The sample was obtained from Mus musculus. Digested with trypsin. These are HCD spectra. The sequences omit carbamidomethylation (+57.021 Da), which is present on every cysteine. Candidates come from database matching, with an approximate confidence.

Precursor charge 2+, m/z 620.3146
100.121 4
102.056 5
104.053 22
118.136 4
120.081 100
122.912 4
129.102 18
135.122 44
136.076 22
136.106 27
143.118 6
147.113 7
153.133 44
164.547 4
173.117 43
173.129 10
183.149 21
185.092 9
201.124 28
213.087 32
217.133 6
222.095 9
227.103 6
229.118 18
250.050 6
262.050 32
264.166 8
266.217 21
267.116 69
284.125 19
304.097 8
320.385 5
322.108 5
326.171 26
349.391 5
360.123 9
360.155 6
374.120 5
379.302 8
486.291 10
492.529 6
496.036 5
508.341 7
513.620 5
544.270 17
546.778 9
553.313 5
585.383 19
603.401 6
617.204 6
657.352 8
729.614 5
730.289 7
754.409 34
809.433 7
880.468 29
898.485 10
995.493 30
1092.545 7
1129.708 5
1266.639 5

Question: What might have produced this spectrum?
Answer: FPDAGEDELLK(+6.02) [99%]

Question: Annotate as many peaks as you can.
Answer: 102.056 (immonium E), 120.081 (immonium F), 135.122 (y1-H2O+), 136.106 (y1-NH3+), 153.133 (y1+), 217.133 (a2+), 266.217 (y2+), 284.125 (internal PDA), 360.155 (b3+), 374.120 (internal EDE), 379.302 (y3+), 508.341 (y4+), 546.778 (y10++), 809.433 (y7+), 880.468 (y8+), 995.493 (y9+), 1092.545 (y10+)

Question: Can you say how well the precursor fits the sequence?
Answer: The calculated m/z comes out at 620.3136, for an error of +1.6 ppm.

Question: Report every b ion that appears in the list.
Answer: b3.

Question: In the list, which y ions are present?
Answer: y1, y2, y3, y4, y7, y8, y9 and y10.

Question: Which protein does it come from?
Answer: Ras GTPase-activating-like protein IQGAP1 (Iqgap1, Q9JKF1), residues 1175 to 1185.